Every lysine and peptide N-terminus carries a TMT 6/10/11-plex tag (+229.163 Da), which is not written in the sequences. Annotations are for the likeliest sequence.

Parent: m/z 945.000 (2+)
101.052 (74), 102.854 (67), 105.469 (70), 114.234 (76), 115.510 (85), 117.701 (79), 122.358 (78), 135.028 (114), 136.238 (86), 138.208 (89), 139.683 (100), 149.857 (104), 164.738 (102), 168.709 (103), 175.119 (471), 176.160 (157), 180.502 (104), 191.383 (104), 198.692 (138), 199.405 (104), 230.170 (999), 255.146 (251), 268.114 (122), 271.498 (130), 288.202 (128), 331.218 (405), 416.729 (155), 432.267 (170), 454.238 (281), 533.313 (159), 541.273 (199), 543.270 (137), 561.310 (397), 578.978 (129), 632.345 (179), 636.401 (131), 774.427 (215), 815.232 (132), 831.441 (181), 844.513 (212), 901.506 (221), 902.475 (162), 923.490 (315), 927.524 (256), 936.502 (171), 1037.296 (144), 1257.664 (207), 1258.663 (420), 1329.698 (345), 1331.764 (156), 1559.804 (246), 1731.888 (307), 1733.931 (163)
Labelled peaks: 175.119 = y1 | 331.218 = b1 | 432.267 = b2 | 561.310 = b3 | 632.345 = b4 | 774.427 = b6 | 831.441 = b7 | 902.475 = b8 | 1257.664 = b11 | 533.313 = a3 | 936.502 = precursor-NH3++ | 230.170 = whole tag
Proposed peptide: TTEAAAGALQNITAGDR
Chance of being right: 99%
Modified residues: only the fixed ones
Bonds covered: 9 of 16
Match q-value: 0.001
Measured neutral mass: 1887.985 Da
Cleavage: one end was not made by the enzyme
Stretches of unproven order: L9-N11, I12-D16

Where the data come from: The sample analysed here came from Canis lupus familiaris. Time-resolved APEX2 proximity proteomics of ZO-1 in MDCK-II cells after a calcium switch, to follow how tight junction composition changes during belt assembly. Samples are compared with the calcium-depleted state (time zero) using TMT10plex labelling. Sample details: strain: MDCK-II. The proteins had been digested by trypsin. Mass spectrometer: Orbitrap Fusion Lumos.